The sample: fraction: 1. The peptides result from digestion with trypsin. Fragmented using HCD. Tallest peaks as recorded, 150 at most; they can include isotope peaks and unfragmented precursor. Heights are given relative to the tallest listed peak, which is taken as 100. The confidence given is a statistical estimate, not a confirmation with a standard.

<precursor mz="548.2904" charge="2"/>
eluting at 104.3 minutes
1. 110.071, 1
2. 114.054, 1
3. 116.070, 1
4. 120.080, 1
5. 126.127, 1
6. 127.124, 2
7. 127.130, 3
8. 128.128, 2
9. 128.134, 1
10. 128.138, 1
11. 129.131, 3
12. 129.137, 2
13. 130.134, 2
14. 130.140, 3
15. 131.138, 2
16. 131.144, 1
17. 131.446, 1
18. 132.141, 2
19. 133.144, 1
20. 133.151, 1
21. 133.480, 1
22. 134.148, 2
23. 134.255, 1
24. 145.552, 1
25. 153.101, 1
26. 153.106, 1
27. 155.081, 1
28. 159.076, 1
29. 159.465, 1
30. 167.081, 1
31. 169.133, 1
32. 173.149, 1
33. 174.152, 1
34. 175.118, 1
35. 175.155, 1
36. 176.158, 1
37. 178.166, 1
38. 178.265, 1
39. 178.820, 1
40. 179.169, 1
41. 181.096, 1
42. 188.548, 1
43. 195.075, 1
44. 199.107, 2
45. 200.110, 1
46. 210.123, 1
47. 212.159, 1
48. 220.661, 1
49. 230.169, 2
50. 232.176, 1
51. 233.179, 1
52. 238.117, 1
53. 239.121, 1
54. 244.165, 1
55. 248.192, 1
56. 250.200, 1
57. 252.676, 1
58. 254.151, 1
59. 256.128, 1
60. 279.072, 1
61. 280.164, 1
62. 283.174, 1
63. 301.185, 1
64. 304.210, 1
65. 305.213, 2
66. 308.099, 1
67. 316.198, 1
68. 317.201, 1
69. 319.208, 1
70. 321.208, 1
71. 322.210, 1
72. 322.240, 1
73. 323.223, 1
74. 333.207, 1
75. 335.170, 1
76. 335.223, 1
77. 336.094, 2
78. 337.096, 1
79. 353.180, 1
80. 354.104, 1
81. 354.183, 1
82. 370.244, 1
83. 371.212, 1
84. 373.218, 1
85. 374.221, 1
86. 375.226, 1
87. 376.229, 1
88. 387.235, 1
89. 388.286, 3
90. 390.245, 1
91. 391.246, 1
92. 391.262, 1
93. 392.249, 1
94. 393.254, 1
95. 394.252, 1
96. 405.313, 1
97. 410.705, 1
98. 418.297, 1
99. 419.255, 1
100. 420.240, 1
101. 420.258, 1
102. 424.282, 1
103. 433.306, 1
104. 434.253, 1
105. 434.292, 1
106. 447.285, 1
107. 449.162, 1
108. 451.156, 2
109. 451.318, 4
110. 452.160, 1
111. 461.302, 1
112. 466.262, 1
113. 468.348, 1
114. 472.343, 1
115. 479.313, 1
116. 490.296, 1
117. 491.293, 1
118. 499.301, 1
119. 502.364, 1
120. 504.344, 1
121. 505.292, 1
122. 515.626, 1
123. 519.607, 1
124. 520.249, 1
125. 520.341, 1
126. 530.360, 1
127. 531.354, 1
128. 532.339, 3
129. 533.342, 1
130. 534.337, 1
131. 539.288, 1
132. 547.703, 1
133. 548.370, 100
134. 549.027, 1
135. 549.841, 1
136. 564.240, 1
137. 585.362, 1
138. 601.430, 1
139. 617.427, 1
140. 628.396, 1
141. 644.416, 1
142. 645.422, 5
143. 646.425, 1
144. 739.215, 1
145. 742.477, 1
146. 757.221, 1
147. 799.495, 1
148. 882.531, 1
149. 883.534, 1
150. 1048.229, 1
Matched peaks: 116.070 -> y1; 354.104 -> y3; 451.156 -> y4; 564.240 -> y5; 419.255 -> b1; 532.339 -> b2; 645.422 -> b3; 742.477 -> b4; 799.495 -> b5; 199.107 -> y2-H3PO4; 279.072 -> y2-H2O; 256.128 -> y3-H3PO4; 336.094 -> y3-H2O; 353.180 -> y4-H3PO4; 466.262 -> y5-H3PO4; 628.396 -> b3-NH3; 882.531 -> b6-H3PO4; 391.262 -> a1; 504.344 -> a2; 617.427 -> a3; 499.301 -> p-H3PO4++; 539.288 -> p-H2O++; 155.081 -> internal PG; 305.213 -> whole tag; 126.127 -> reporter ion; 127.124 -> reporter ion; 127.130 -> reporter ion; 128.128 -> reporter ion; 128.134 -> reporter ion; 128.138 -> reporter ion; 129.131 -> reporter ion; 129.137 -> reporter ion; 130.134 -> reporter ion; 130.140 -> reporter ion; 131.138 -> reporter ion; 131.144 -> reporter ion; 132.141 -> reporter ion; 133.144 -> reporter ion; 133.151 -> reporter ion; 134.148 -> reporter ion; 200.110 -> y2-H3PO4 isotope; 337.096 -> y3-H2O isotope; 354.183 -> y4-H3PO4 isotope; 420.258 -> b1 isotope; 452.160 -> y4 isotope; 533.342 -> b2 isotope; 646.425 -> b3 isotope; 883.534 -> b6-H3PO4 isotope
Peptide: [TMTpro]-NILPGT[Phospho]P
Confidence: 50%
Other possibilities: [TMTpro]-NLLPGT[Phospho]P 50%
Neutral mass: 1094.566 Da